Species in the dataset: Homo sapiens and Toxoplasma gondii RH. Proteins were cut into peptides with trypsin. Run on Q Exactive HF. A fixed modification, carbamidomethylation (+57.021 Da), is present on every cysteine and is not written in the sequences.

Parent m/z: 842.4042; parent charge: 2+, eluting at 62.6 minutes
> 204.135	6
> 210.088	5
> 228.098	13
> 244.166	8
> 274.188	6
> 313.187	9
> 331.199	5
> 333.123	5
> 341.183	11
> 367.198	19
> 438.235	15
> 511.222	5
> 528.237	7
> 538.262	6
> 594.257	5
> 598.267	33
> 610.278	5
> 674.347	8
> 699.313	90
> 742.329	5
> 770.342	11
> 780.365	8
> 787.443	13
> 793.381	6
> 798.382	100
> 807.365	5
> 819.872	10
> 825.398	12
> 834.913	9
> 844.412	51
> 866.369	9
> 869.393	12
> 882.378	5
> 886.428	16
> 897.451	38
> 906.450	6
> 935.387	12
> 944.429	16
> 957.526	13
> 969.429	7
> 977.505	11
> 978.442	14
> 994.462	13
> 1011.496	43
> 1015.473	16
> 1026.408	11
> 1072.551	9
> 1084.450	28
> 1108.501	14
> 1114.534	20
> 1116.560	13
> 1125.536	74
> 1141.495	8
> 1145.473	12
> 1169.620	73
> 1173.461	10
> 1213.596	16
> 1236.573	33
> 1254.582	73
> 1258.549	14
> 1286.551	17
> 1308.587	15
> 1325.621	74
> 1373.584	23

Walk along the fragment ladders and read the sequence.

For the precursor at m/z 842.4042 in charge state 2+, the neutral mass is 1682.794 Da.

y series, C-terminal residue first, counted from water plus a proton (19.018):
y2 204.135: +185.117 = a gap that could be G + K
y3 367.198: +163.063 = Y
y4 438.235: +71.037 = A
y5 598.267: +160.032 = C(+57.02)
y6 699.313: +101.046 = T
y7 798.382: +99.069 = V
y8 897.451: +99.069 = V
y9 1011.496: +114.045 = N
y10 1125.536: +114.040 = N
y11 1254.582: +129.046 = E
y12 1325.621: +71.039 = A
What remains between the final y ion and the whole peptide (MH+)? 358.18 = a gap (residues unknown)

Together the steps give (358.18 Da)AENNVVTCAY(185.117 Da), with each open stretch written as its mass.

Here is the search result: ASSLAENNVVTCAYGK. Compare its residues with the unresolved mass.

The gap of 358.18 is ASSL, calculated 358.185.
The gap of 185.117 is GK, calculated 185.116.
The whole peptide comes to 1682.793 Da, against 1682.794 measured.

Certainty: 99%
Fragment matches:
- 204.135: y(2)
- 367.198: y(3)
- 438.235: y(4)
- 598.267: y(5)
- 699.313: y(6)
- 798.382: y(7)
- 897.451: y(8)
- 1011.496: y(9)
- 1125.536: y(10)
- 1254.582: y(11)
- 1325.621: y(12)
- 886.428: b(9)
- 780.365: y(7)-18
- 994.462: y(9)-17
- 1108.501: y(10)-17
- 1236.573: y(11)-18
- 1308.587: y(12)-17
- 228.098: b(3)-18
- 341.183: b(4)-18
- 869.393: b(9)-17
- 313.187: int NVV
- 333.123: int TCA